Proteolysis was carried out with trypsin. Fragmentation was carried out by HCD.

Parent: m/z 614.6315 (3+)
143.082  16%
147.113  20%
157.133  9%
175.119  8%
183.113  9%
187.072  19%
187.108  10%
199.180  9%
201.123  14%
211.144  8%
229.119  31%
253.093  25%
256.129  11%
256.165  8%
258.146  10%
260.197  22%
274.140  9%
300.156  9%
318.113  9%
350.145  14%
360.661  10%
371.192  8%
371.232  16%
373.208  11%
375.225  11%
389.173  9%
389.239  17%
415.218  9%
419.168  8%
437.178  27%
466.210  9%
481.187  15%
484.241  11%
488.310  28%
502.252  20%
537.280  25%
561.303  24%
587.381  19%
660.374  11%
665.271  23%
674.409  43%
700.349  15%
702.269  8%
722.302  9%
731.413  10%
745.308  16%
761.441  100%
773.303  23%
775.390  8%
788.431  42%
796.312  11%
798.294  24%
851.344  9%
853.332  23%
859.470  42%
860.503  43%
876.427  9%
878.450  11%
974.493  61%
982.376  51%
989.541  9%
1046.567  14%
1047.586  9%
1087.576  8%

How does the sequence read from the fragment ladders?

Precursor m/z 614.6315, charge 3+, neutral mass 1840.873 Da.

Start at 19.018 (water plus a proton) and follow the y series from the C-terminus:
y1 147.113: +128.095 = K
y2 260.197: +113.084 = L/I
y3 389.239: +129.042 = E
y4 488.310: +99.071 = V
y5 587.381: +99.071 = V
y6 674.409: +87.028 = S
y7 761.441: +87.032 = S
y8 860.503: +99.062 = V
y ion 1046.567: +186.064 = a gap (could be W, or A + D, or E + G, in either order)
Gap from the last y ion to MH+: 795.31 = unidentified residues

b ladder as read from the N-terminus, with a proton (1.007) as the base:
b ion 437.178: +436.171 = unidentified residues
b ion 665.271: +228.093 = a gap (could be D + L/I, or E + V, or M + P, or N + N, in either order)
b ion 796.312: +131.041 = M
b ion 853.332: +57.020 = G
b ion 982.376: +129.044 = E

What the steps support is {436.171}{228.093}MGEVSSVVELK; they leave the rest open. Leu and Ile weigh the same, so both are written L.

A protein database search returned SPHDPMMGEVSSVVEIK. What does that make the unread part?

- SPHD: calculated 436.171, observed 436.171
- PM: calculated 228.093, observed 228.093
Calculated mass 1840.870 Da; observed 1840.873 Da.

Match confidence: firm, 99%
Assignments: 147.113 y1, 260.197 y2, 389.239 y3, 488.310 y4, 587.381 y5, 674.409 y6, 761.441 y7, 860.503 y8, 1046.567 y10, 437.178 b4, 665.271 b6, 796.312 b7, 853.332 b8, 982.376 b9, 371.232 y3-H2O, 419.168 b4-H2O, 187.072 int GE, 187.108 int VS, 201.123 int EV-CO, 229.119 int EV, 253.093 int HD, 256.129 int VSS-H2O, 274.140 int VSS, 318.113 int MGE, 350.145 int PHD, 373.208 int VSSV, 415.218 int SVVE, 481.187 int HDPM
Probably mixed in: AALDAGAVWVEK/2 at m/z 615.33, with 143.082 b2, 256.165 b3, 371.192 b4, 375.225 y3, 561.303 y4, 660.374 y5, 731.413 y6, 788.431 y7, 859.470 y8, 974.493 y9, 1087.576 y10